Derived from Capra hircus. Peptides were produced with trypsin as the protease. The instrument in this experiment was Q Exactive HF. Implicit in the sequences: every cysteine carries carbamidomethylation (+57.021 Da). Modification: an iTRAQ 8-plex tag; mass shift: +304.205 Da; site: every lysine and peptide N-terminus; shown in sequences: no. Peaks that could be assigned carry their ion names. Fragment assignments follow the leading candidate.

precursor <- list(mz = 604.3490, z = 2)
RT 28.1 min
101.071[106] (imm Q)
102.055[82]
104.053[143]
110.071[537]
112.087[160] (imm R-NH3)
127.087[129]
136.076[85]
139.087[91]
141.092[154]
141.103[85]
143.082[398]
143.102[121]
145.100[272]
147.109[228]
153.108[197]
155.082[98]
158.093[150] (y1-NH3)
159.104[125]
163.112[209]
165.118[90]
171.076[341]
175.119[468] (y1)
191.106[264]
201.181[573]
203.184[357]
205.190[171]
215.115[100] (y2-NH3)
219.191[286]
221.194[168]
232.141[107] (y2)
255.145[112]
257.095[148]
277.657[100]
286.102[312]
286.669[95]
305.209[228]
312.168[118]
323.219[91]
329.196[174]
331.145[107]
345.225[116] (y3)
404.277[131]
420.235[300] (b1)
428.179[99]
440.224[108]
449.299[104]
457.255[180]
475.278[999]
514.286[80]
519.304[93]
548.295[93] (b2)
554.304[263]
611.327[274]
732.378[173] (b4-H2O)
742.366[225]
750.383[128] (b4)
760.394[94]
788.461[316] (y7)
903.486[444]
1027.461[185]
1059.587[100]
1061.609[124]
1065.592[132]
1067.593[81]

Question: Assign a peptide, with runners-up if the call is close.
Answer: DQTTIIGR, 0.99

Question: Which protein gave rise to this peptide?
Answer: Phospholipase A1 member A (A0A8C2NEK6), residues 445 to 452; number of other genes with the same peptide: 3.